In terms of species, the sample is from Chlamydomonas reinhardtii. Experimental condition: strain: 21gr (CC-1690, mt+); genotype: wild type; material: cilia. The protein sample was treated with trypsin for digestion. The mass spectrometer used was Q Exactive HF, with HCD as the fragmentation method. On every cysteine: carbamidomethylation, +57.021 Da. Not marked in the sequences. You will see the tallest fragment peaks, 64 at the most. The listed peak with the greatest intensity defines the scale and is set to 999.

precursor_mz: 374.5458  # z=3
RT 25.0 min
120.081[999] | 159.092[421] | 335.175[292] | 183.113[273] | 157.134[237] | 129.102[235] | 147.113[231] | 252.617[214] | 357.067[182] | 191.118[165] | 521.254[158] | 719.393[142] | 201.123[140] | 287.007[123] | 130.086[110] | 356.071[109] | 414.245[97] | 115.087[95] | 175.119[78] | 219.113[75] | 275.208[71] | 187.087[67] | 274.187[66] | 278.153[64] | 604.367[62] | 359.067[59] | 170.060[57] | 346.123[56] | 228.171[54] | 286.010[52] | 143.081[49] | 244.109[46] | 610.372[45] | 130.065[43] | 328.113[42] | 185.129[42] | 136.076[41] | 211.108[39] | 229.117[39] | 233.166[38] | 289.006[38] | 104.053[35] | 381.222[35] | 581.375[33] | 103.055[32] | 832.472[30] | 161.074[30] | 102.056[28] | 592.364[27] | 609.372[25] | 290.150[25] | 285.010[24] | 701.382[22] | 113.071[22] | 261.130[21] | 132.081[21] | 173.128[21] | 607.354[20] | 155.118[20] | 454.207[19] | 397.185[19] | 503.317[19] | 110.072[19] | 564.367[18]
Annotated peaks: 147.113: y1 +K; 275.208: y2 +K; 503.317: y4 +EV; 604.367: y5 +T; 719.393: y6 +D; 832.472: y7 +I; 219.113: b2 +FA; 290.150: b3 +A; 129.102: y1-H2O; 130.086: y1-NH3; 701.382: y6-H2O; 191.118: a2; 328.113: internal DTE-H2O; 346.123: internal DTE; 102.056: E immonium; 120.081: F immonium
First choice: FAAIDTEVKK (near certain)
Elemental formula: C51H84N12O16 | Error: +2.4 ppm | Explained intensity: 38% | Cleavages seen: 7 of 9 | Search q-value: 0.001 | Order taken from the database: F1-A2, E7-V8